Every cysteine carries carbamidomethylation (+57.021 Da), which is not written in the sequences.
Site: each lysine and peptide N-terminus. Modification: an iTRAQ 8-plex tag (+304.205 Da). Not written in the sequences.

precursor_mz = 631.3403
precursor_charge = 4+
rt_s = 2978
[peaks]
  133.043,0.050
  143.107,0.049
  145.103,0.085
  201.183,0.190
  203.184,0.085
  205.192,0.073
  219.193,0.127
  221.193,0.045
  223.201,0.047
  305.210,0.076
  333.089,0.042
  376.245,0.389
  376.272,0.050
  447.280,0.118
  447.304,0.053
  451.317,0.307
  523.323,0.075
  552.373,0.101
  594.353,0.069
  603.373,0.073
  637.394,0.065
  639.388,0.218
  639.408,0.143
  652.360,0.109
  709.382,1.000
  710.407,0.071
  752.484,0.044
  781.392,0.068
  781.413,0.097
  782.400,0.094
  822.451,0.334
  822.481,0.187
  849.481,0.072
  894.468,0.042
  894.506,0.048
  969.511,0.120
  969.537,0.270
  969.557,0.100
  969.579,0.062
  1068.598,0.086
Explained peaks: 133.043: imm. C(cam); 305.210: whole tag; 376.245: b1; 447.280: b2; 451.317: y1; 552.373: y2; 594.353: b3; 639.408: y3; 709.382: b4; 752.484: y4; 822.451: b5; 894.506: y5-H2O; 969.537: b6; 1068.598: b7
Rank 1: AAFDIFVLGAEDGCISTK
Probability correct: 99%
Modified residues: only the fixed ones; Chemical formula: C99[13C]14H180N26[15N]2O34S; Calculated mass: 2521.3348 Da; Error: -1.1 ppm; Cleavages seen: 11 of 17; Protein's organism: Felis catus

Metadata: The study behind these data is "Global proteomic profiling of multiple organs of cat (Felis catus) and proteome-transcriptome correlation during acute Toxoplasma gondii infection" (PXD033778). This sample is of Felis catus origin. Digest: trypsin. Measurements were performed with TripleTOF 5600 as the instrument.